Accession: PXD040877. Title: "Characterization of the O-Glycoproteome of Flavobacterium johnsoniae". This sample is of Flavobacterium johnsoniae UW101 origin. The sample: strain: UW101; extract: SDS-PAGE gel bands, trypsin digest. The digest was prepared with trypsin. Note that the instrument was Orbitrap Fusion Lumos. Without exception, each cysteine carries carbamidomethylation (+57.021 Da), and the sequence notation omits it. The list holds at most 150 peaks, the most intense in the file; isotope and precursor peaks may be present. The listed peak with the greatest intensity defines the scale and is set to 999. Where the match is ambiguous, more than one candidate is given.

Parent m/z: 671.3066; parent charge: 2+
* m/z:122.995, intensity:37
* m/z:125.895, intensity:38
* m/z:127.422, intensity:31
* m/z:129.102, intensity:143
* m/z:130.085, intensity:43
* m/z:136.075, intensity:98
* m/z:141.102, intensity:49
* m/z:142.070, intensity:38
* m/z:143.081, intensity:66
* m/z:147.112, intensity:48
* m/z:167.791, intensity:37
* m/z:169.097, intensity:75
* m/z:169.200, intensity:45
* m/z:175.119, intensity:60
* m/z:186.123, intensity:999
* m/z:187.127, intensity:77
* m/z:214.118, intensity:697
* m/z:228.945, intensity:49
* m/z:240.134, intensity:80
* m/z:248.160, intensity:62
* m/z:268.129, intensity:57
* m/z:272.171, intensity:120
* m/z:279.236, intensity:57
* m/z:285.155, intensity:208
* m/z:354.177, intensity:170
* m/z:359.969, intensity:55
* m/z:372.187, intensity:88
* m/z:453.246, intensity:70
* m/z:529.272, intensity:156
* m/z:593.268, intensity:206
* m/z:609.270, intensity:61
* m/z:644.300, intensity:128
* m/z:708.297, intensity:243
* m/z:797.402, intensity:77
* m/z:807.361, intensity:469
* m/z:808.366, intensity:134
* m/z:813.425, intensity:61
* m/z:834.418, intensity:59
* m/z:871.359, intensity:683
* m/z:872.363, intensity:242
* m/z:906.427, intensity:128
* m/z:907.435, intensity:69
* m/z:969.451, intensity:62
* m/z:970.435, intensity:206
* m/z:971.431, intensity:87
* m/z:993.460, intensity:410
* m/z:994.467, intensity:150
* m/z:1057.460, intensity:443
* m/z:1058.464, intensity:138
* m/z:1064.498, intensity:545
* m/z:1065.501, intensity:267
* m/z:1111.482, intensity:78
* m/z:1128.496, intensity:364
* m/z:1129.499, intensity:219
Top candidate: NVASVYDSSM(ox)PR
Chance of being right: 99%
Also possible: nothing close
Modified residues: oxidation on M10; Measured neutral mass: 1340.599 Da; Order taken from the database: N1-V2, S8-M10
Ion assignments:
175.119	y1
272.171	y2
593.268	y5
708.297	y6
871.359	y7
970.435	y8
1057.460	y9
1128.496	y10
214.118	b2
285.155	b3
372.187	b4
529.272	y5-CH4SO
644.300	y6-CH4SO
807.361	y7-CH4SO
906.427	y8-CH4SO
993.460	y9-CH4SO
1064.498	y10-CH4SO
268.129	b3-NH3
354.177	b4-H2O
453.246	b5-H2O
186.123	a2
136.075	immonium Y
187.127	a2 M+1
808.366	y7-CH4SO M+1
872.363	y7 M+1
907.435	y8-CH4SO M+1
971.431	y8 M+1
994.467	y9-CH4SO M+1
1058.464	y9 M+1
1065.501	y10-CH4SO M+1
1129.499	y10 M+1